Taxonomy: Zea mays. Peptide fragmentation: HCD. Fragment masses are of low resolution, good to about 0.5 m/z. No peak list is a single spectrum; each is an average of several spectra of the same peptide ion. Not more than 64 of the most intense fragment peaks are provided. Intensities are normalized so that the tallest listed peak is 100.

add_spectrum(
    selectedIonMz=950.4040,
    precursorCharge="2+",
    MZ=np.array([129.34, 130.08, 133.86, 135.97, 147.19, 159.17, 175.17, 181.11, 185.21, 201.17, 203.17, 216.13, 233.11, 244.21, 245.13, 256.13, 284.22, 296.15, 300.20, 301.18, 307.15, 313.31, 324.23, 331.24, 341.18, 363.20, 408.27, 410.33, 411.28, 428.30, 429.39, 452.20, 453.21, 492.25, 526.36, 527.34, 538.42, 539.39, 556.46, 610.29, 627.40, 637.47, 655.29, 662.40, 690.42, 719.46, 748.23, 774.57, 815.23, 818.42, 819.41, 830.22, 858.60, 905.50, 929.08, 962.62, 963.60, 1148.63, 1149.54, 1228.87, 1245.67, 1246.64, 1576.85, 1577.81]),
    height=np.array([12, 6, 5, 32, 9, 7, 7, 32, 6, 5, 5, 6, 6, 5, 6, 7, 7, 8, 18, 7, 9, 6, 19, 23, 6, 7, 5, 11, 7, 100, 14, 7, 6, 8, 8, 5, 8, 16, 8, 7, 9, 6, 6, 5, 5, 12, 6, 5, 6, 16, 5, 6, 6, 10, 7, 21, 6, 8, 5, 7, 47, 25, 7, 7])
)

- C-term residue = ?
  That is lysine (K).

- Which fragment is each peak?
  y1 +K 147.19, y3 +PS 331.24, y4 +P 428.30, y5 +Q 556.46, y6 +Y 719.46, y7 +W 905.50, y8 +G 962.62, y9 +W 1148.63, y10 +P 1245.67, y13 +SDE 1576.85, b2 +YC[Carbamidomethyl] 324.23, b4 +SD 526.36, b5 +E 655.29, y1-NH3 130.08, y2-H2O 216.13, y3-H2O 313.31, y4-H2O 410.33, y5-H2O 538.42, y5-NH3 539.39, b2-NH3 307.15, a2 296.15, a5 627.40, W immonium 159.17, y4 isotope 429.39, y8 isotope 963.60, y9 isotope 1149.54, y10 isotope 1246.64, y13 isotope 1577.81

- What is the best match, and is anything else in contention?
  - YC[Carbamidomethyl]SDEPWGWYQPPSK (prob. 99%)